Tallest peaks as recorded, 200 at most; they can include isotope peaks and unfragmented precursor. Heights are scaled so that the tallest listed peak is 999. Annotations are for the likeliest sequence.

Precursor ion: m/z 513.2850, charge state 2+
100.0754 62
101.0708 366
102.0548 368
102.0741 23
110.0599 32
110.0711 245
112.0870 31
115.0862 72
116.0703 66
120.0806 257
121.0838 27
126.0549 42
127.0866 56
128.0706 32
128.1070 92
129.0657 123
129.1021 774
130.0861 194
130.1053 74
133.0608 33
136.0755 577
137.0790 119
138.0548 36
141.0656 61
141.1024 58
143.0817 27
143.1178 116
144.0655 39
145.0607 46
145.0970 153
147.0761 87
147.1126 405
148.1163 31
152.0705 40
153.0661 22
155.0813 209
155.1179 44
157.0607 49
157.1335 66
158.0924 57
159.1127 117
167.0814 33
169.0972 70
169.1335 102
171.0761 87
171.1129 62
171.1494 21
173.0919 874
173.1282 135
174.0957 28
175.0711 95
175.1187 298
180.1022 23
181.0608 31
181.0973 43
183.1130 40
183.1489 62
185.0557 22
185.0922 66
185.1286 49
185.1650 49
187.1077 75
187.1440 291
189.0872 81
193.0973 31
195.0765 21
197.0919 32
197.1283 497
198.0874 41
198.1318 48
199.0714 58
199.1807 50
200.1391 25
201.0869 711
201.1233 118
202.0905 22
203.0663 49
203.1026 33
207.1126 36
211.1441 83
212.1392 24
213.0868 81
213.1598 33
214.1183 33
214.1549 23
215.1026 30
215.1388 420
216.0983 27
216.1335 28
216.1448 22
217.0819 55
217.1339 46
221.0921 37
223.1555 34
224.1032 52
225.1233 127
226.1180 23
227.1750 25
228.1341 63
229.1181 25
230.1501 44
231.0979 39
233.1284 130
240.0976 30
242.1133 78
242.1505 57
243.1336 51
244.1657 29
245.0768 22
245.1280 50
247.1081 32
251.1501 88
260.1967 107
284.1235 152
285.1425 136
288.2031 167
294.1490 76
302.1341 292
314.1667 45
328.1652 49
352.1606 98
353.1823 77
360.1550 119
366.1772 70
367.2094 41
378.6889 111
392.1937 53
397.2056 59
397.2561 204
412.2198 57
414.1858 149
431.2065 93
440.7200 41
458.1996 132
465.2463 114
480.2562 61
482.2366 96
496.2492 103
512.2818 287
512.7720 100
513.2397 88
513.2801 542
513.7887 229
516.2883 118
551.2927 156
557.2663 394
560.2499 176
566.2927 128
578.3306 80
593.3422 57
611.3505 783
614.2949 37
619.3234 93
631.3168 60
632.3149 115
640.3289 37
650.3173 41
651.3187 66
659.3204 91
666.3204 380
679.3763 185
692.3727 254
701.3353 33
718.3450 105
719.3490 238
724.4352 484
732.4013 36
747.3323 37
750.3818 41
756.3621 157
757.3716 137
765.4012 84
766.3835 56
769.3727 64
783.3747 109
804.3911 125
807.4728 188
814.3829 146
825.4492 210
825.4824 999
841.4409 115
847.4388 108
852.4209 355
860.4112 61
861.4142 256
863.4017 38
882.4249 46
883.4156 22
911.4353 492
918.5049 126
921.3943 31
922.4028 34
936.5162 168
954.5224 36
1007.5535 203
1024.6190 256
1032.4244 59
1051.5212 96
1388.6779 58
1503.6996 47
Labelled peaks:
  102.05 immonium E
  110.07 immonium H
  129.10 y1-H2O
  130.09 y1-NH3
  130.11 y1-H2O iso1
  147.11 y1
  148.12 y1 iso1
  173.09 a2
  174.10 a2 iso1
  201.09 b2
  202.09 b2 iso1
  260.20 y2
  284.12 b3-H2O
  302.13 b3
  352.16 int(VDH)
  366.18 int(DHI)
  397.21 b4-H2O
  397.26 y3
  465.25 int(LVDH)
  593.34 y5-H2O
  611.35 y5
  724.44 y6
  807.47 y7-H2O
  825.48 y7
  936.52 y8-H2O
  954.52 y8
Peptide call: AETLVDHIK
Confidence: very high, 99%
Modifications: none
Molecular formula: C45H76N12O15
Matched intensity: 30%
Precursor neutral mass: 1024.555 Da

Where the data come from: Origin (species): Nicotiana benthamiana. The study isolates plant Cajal bodies from Nicotiana benthamiana leaves by fluorescence-activated nuclei and particle sorting of coilin-GFP-labelled particles and profiles them by label-free proteomics against nuclear input and negative-control samples. TurboID proximity labelling with Cajal body proteins as baits, against free TurboID, complements the isolated proteome. The deposited runs are search-engine peak list partitions, each pooling spectra from all samples of one experiment. Experimental condition: material: leaf nuclear fractions and isolated Cajal bodies; extract: fluorescence-activated sorted nuclei and particles, crosslink reversed; method: label-free, Orbitrap Exploris 480, top20 HCD; pooled peak list. Proteolysis: trypsin. These are deconvoluted peaks, so an ion of higher charge, the precursor included, can appear at its 1+ m/z.